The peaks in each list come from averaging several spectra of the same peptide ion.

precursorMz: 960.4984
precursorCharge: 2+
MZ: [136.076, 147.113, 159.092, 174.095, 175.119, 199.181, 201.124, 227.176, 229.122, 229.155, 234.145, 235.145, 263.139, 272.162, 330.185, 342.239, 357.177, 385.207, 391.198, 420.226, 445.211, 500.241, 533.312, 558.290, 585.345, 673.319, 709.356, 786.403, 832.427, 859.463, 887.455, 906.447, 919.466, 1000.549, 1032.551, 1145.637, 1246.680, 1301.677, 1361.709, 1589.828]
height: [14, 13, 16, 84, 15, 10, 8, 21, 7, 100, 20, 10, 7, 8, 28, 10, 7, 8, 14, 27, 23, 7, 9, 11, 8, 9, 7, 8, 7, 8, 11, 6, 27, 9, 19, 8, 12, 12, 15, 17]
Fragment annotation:
147.113  y1 +K
234.145  y2 +S
420.226  y3 +W
533.312  y4 +L
832.427  y7 +NNA
919.466  y8 +S
1032.551  y9 +I
1145.637  y10 +L
1246.680  y11 +T
1361.709  y12 +D
1589.828  y14 +DI
859.463  y15^2+ +K
887.455  b15^2+
786.403  y14-H2O^2+
159.092  Imm-W
Peptide candidates:
  (pam)-MKDIDTLISNNALWSK (prob. 0.99)
Mods: propionamide on the N-terminus; Elemental formula: C84H138N22O27S; Intensity explained: 33%; Cleavages seen: 12 of 15; Protein's organism: Escherichia coli

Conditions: Sampled organism(s): Escherichia coli. Fragmentation type: HCD.